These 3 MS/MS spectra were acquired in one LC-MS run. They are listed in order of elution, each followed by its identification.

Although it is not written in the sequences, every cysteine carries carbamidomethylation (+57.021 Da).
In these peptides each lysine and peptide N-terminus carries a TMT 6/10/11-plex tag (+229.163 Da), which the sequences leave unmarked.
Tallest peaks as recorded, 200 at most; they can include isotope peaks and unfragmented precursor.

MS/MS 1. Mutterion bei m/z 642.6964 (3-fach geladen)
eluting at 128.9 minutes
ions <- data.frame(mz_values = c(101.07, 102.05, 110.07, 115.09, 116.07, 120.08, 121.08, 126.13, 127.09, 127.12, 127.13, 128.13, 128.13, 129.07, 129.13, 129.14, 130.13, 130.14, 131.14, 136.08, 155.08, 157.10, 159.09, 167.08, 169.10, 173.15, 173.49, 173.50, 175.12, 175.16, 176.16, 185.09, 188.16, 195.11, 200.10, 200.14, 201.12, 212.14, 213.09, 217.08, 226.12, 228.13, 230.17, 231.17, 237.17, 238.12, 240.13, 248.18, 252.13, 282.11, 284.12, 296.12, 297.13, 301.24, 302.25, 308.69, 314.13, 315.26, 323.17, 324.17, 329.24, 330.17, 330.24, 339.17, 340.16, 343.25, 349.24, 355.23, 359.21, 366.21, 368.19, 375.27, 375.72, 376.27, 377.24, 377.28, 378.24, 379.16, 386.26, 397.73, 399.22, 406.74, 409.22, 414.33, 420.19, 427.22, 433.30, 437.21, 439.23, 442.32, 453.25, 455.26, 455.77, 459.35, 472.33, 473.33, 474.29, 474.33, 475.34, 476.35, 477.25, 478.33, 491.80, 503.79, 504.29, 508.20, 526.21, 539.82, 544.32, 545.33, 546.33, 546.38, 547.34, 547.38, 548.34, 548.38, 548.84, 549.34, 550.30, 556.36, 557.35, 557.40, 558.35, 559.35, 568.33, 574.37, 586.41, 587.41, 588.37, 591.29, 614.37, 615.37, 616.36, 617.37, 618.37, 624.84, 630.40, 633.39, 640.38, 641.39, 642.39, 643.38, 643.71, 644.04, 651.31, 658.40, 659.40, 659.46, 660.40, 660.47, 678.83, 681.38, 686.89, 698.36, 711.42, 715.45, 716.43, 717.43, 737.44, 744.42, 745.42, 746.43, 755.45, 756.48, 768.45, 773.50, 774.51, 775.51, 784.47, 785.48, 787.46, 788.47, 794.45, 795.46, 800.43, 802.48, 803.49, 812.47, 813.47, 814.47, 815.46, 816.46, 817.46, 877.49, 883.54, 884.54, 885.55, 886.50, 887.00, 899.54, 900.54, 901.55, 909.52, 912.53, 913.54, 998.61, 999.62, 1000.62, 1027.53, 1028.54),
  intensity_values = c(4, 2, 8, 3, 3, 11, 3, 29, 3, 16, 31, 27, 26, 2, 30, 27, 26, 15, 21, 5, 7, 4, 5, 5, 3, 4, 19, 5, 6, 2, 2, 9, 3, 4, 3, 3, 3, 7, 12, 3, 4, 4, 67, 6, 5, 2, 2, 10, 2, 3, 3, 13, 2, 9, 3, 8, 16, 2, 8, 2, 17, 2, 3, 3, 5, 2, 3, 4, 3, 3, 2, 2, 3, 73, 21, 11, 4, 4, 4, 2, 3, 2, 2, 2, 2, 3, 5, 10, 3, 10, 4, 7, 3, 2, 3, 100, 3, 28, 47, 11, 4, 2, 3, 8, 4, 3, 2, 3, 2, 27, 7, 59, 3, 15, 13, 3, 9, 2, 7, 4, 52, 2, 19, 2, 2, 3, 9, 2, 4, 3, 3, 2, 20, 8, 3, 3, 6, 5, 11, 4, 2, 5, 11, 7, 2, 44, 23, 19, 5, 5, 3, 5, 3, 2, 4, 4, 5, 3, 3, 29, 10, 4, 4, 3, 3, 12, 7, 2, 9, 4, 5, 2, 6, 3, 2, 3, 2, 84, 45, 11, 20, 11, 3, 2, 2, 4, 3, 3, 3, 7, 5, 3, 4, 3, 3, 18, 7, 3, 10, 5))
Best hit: FPAAQAPDPSEIPK
Estimated confidence: near certain
Elemental formula: C83[13C]8H142N18[15N]2O25
Backbone bonds with an ion: 12 of 13
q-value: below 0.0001
Observed mass: 1925.067 Da
Fragment ions: y2 at 473.33, y1 at 376.27, tag ion at 230.17, reporter at 127.13, reporter at 129.13, reporter at 126.13, b5 at 744.42, y2 13C at 474.33, reporter at 128.13, reporter at 129.14, b3 at 545.33, reporter at 130.13, reporter at 128.13, reporter at 131.14, b1 at 377.24, b6 at 815.46, b4 at 616.36, reporter at 127.12, internal PSE at 314.13, reporter at 130.14, internal PSE-H2O at 296.12, y1 13C at 377.28, Imm-F at 120.08, b6 13C at 816.46, b5 13C at 745.42, b8 at 1027.53, y5-H2O at 784.47, y3 at 586.41, b4 13C at 617.37, b3 13C at 546.33, y6 at 899.54, tag ion 13C at 231.17, b8 13C at 1028.54, a5 at 716.43, a6 at 787.46, y2(2+) at 237.17, y6 13C at 900.54, y4 at 715.45, b1 13C at 378.24, b5 13C2 at 746.43, a4 at 588.37, Imm-Q at 101.07, a1 at 349.24, internal APD at 284.12, y5 at 802.48, internal PSEI at 427.22, b4 13C2 at 618.37, internal PAAQA at 439.23, b3 13C2 at 547.34, a5 13C at 717.43, b6 13C2 at 817.46, Imm-F 13C at 121.08, b2 at 474.29, y6 13C2 at 901.55, internal PDPSE at 526.21, internal SEI at 330.17, internal PAAQ at 368.19, a6 13C at 788.47, internal PAA at 240.13, Imm-E at 102.05, y5 13C at 803.49, internal PSE-H2O 13C at 297.13, y3 13C at 587.41

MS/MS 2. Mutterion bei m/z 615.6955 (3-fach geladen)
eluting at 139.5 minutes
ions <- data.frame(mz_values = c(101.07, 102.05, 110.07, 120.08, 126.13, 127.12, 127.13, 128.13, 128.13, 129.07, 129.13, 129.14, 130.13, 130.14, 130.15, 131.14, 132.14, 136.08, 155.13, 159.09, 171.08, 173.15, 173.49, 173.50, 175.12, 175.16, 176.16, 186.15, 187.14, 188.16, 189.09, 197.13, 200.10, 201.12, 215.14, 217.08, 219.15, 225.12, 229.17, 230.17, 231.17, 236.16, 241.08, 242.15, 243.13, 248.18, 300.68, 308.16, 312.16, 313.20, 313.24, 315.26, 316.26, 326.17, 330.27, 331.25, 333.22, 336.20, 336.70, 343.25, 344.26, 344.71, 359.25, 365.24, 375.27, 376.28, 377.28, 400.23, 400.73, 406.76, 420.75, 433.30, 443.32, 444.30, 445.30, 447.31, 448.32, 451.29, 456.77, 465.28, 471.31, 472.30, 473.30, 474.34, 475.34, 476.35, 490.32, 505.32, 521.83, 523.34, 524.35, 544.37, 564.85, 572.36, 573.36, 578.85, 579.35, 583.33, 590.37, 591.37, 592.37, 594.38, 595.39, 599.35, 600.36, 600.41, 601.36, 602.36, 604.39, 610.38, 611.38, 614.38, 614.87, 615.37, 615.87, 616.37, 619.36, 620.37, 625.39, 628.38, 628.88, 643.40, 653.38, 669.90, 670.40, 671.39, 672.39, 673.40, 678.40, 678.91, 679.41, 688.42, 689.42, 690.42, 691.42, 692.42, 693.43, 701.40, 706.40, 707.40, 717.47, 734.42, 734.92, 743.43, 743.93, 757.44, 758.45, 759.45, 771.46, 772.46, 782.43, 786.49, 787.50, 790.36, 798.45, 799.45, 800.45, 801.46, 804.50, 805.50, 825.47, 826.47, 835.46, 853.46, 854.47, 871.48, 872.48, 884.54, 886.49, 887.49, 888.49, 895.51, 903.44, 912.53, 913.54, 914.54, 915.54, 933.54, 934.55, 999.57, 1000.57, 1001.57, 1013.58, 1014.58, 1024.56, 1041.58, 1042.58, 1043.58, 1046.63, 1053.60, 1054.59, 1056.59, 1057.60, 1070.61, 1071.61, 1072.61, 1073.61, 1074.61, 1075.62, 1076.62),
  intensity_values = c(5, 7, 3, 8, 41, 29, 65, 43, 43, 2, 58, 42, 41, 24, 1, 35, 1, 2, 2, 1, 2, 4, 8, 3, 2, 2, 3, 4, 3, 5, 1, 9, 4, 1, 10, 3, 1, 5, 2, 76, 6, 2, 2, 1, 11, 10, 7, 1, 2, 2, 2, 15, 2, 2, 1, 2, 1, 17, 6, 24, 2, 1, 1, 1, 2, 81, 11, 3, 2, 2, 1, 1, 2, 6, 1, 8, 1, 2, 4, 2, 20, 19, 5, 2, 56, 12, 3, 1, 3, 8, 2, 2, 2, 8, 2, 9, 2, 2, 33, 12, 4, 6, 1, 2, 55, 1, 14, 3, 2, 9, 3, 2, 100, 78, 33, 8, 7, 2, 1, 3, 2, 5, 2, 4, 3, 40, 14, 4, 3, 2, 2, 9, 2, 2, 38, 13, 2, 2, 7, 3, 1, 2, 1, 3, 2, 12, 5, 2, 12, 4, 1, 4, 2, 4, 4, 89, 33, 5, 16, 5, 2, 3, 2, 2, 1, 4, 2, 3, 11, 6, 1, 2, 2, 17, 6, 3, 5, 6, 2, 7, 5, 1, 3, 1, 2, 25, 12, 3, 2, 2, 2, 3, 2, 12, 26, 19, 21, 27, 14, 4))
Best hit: LQEAQLELTDVK
Estimated confidence: near certain
Elemental formula: C76[13C]8H143N17[15N]2O26
Backbone bonds with an ion: 11 of 11
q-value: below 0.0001
Observed mass: 1844.065 Da
Fragment ions: b5 at 799.45, y1 at 376.28, tag ion at 230.17, reporter at 127.13, reporter at 129.13, y2 at 475.34, b3 at 600.36, reporter at 128.13, reporter at 128.13, reporter at 129.14, reporter at 126.13, reporter at 130.13, b4 at 671.39, y4 at 691.42, reporter at 131.14, b5 13C at 800.45, y3 at 590.37, reporter at 127.12, b7 at 1041.58, reporter at 130.14, b1 at 343.25, b2 at 471.31, b6 at 912.53, y5 at 804.50, a1 at 315.26, b4 13C at 672.39, b3 13C at 601.36, y4 13C at 692.42, y3 13C at 591.37, a5 at 771.46, y2 13C at 476.35, b7 13C at 1042.58, internal LE at 243.13, y1 13C at 377.28, internal LT at 215.14, internal LT-H2O at 197.13, y8-H2O(2+) at 578.85, a3 at 572.36, Imm-E at 102.05, b6 13C at 913.54, y6 at 933.54, tag ion 13C at 231.17, Imm-Q at 101.07, b5 13C2 at 801.46, y5 13C at 805.50, y6-H2O at 915.54, internal LE-H2O at 225.12, a4 at 643.40, a5 13C at 772.46, y5-H2O at 786.49, internal AQ at 200.10, y3 13C2 at 592.37, b4 13C2 at 673.40, internal TD at 217.08, a7 at 1013.58, b7 13C2 at 1043.58, a6 at 884.54, b3 13C2 at 602.36, b6 13C2 at 914.54, internal LT-CO at 187.14, b1 13C at 344.26, y6 13C at 934.55, y8-H2O(2+) 13C at 579.35, a3 13C at 573.36, b7-NH3 at 1024.56, y5-H2O 13C at 787.50, y7 at 1046.63, a2 at 443.32, b6-NH3 at 895.51, b3-NH3 at 583.33, b4-H2O at 653.38, a1 13C at 316.26, internal TD-CO at 189.09, y1-NH3 at 359.25, b5-NH3 at 782.43, reporter 13C at 132.14, reporter at 130.15, a7 13C at 1014.58, internal QL at 242.15

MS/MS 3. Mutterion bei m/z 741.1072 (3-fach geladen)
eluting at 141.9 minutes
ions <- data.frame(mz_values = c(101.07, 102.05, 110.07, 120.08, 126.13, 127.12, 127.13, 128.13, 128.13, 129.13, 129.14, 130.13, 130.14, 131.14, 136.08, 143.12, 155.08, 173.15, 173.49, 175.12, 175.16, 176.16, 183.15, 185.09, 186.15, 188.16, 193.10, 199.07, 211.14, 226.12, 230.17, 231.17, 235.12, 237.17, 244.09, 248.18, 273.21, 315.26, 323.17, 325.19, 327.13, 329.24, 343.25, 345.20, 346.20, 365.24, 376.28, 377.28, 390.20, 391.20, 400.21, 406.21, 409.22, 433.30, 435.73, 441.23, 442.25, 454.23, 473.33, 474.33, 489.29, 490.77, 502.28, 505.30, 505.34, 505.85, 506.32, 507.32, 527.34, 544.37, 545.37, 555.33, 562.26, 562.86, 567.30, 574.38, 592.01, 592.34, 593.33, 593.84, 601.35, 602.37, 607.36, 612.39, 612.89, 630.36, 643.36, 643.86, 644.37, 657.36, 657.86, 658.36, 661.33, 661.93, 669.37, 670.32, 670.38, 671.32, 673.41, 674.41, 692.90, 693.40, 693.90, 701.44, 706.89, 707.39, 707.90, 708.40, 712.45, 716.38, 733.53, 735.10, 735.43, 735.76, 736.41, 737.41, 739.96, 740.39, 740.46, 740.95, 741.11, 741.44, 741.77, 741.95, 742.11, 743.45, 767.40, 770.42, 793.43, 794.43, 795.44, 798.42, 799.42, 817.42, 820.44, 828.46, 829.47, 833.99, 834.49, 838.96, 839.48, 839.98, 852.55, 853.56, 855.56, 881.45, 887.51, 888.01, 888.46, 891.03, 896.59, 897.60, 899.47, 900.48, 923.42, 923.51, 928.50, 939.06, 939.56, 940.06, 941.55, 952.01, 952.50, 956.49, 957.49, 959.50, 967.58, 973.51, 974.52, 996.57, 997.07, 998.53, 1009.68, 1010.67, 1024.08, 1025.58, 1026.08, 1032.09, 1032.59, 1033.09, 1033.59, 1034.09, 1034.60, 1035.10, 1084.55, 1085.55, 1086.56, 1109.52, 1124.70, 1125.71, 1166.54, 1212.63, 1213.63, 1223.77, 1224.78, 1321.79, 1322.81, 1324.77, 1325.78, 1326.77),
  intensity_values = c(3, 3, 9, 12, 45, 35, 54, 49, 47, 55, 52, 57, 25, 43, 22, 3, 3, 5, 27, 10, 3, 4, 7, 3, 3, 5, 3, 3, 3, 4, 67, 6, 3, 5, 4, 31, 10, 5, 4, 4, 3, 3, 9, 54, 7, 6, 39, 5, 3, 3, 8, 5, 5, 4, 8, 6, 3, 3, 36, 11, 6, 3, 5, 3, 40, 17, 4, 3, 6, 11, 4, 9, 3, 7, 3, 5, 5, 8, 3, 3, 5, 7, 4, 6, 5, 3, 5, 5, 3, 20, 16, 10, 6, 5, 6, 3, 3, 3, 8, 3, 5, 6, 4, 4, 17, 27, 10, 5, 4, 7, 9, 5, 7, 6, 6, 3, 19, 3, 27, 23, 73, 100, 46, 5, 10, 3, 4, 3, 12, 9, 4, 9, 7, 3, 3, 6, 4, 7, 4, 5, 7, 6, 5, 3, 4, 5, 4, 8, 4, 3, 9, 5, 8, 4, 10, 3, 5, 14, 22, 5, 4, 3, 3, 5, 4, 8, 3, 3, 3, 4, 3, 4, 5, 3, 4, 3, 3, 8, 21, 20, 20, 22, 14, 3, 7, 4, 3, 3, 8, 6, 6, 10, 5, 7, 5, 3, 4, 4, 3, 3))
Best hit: DPLNETVVDLYKK
Estimated confidence: near certain
Elemental formula: C93[13C]12H172N19[15N]3O29
Backbone bonds with an ion: 12 of 12
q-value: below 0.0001
Observed mass: 2220.300 Da
Fragment ions: parent(3+) 13C at 741.44, parent(3+) at 741.11, tag ion at 230.17, reporter at 130.13, reporter at 129.13, b1 at 345.20, reporter at 127.13, reporter at 129.14, reporter at 128.13, reporter at 128.13, parent(3+) 13C2 at 741.77, reporter at 126.13, reporter at 131.14, y4(2+) at 505.34, y1 at 376.28, reporter at 127.12, reporter at 130.14, Imm-Y at 136.08, y12(2+) 13C at 939.56, y4(2+) 13C at 505.85, y12(2+) at 939.06, parent(3+) 13C3 at 742.11, b9 at 1212.63, b5 at 798.42, b3 at 555.33, y3 at 896.59, y2 at 733.53, b6 at 899.47, y5 at 1124.70, y5(2+) at 562.86, b1 13C at 346.20, y10(2+) at 833.99, b5 13C at 799.42, y6 at 1223.77, parent-H2O(3+) 13C at 735.43, parent-H2O(3+) 13C2 at 735.76, y5 13C at 1125.71, y6(2+) at 612.39, tag ion 13C at 231.17, b4 at 669.37, a3 at 527.34, y12(2+) 13C2 at 940.06, b6-H2O at 881.45, y1 13C at 377.28, y6 13C at 1224.78, y3 13C at 897.60, y4 at 1009.68, y7(2+) at 661.93, y6(2+) 13C at 612.89, parent-H2O(3+) at 735.10, b9 13C at 1213.63, y10(2+) 13C at 834.49, y8(2+) at 712.45, b6 13C at 900.48, internal PLN at 325.19, b7 at 998.53, Imm-E at 102.05, y4 13C at 1010.67, internal PLNE at 454.23, b2 at 442.25, b12(2+) at 923.51, b4 13C at 670.38, a5 at 770.42
Apparently also in the isolation window: GTGGVDTAAVGSVFDVSNADR (3+, m/z 742.04): y1 at 175.12, b4 at 502.28, y5 at 562.26, b5 at 601.35, y6 at 661.33, b6 at 716.38, b7 at 817.42, b8 at 888.46, y8 at 923.42, b9 at 959.50, y10 at 1109.52, y11 at 1166.54

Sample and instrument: Source organism: Sus scrofa domesticus. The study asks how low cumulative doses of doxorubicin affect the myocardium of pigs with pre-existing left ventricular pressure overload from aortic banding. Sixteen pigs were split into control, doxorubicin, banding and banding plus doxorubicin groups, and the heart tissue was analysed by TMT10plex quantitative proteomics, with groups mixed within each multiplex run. Sample conditions: strain: Large White; material: myocardial tissue. Digestion: trypsin. Precursors were fragmented using HCD; instrument: Orbitrap Fusion.